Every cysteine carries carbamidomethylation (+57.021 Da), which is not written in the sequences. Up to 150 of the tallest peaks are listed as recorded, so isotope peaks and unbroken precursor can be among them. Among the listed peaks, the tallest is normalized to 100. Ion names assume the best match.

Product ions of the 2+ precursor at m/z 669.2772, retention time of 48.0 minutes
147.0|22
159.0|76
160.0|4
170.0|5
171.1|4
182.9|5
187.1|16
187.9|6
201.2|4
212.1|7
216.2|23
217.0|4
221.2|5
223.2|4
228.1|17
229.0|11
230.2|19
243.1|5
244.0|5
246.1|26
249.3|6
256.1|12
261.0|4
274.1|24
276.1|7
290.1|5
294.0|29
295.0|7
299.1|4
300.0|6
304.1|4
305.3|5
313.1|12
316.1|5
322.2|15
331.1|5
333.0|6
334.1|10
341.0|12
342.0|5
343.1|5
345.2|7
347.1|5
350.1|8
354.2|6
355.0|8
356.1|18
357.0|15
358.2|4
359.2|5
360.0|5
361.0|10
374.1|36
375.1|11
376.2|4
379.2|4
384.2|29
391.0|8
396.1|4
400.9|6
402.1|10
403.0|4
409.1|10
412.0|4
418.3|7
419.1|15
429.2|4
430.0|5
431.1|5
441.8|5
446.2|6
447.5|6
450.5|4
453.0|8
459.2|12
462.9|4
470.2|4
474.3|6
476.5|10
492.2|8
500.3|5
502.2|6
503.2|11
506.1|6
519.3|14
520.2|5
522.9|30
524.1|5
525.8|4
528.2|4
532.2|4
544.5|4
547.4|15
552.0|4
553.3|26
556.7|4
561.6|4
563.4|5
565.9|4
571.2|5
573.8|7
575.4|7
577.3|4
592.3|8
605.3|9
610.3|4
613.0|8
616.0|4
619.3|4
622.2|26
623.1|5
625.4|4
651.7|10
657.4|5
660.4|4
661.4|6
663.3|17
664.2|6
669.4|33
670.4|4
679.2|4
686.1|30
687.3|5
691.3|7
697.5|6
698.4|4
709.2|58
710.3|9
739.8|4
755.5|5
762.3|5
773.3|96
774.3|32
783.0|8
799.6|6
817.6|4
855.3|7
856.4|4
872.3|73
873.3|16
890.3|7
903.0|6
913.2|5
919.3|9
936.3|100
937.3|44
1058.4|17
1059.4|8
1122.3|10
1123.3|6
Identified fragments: y1 = 147.0, y2 = 294.0, y3 = 409.1, y4 = 522.9, y5 = 686.1, y6 = 773.3, y7 = 936.3, y8 = 1122.3, y9++ = 605.3, b3 = 216.2, b4 = 402.1, y7-NH3 = 919.3, b4-H2O = 384.2, a4 = 374.1, imm W = 159.0, b4 isotope = 403.0, y4 isotope = 524.1, y5 isotope = 687.3, y6 isotope = 774.3, y7 isotope = 937.3, y8 isotope = 1123.3
Candidate: AGSWYSYNDM(ox)K
Estimated confidence: 0.99
Close rivals: none in contention
PTMs: oxidation on M10
Calculated mass: 1336.5394 Da
From protein: Protein RecA (recA, D6GS00)
Measured neutral mass: 1336.540 Da
Stretches of unproven order: A1-G2

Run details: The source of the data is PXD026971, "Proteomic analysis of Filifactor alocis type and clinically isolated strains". The sample is from Filifactor alocis. The sample: material: cells; medium: fastidious anaerobe agar; time: 3 days; extract: tryptic digest (PreOmics iST). Peptides were produced with trypsin as the protease. The fragmentation method was HCD, and the measurements were made on Orbitrap Fusion. Fragment masses are of low resolution, good to about 0.5 m/z.